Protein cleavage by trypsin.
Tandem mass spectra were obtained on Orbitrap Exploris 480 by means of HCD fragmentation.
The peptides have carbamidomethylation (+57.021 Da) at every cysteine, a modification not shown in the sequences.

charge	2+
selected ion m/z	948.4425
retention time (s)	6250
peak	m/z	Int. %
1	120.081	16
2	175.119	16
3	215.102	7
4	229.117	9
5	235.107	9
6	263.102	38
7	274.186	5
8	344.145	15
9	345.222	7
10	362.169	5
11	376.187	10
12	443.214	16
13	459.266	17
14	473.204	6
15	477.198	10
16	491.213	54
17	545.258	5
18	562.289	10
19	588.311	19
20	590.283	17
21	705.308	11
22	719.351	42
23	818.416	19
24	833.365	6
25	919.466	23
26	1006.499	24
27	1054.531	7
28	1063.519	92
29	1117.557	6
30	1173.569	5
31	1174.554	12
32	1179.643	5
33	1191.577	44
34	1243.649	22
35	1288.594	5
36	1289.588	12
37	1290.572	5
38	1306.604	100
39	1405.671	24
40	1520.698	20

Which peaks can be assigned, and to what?
1306.604 → y12
1063.519 → y10
491.213 → b4
1191.577 → y11
719.351 → y6
263.102 → b2
1006.499 → y9
1405.671 → y13
919.466 → y8
1520.698 → y14
588.311 → y5
818.416 → y7
590.283 → b5
459.266 → y4
175.119 → y1
443.214 → int DLDV
120.081 → immonium F
344.145 → int DLD
1289.588 → y12-NH3
1174.554 → y11-NH3
705.308 → b6
562.289 → a5
376.187 → b3
229.117 → int DL
235.107 → a2
215.102 → int DV
345.222 → y3
473.204 → b4-H2O
833.365 → b7
1173.569 → y11-H2O
1288.594 → y12-H2O
274.186 → y2
1290.572 → b12-H2O

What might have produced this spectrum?
FDLDVDQGSTVMENAVR (near certain)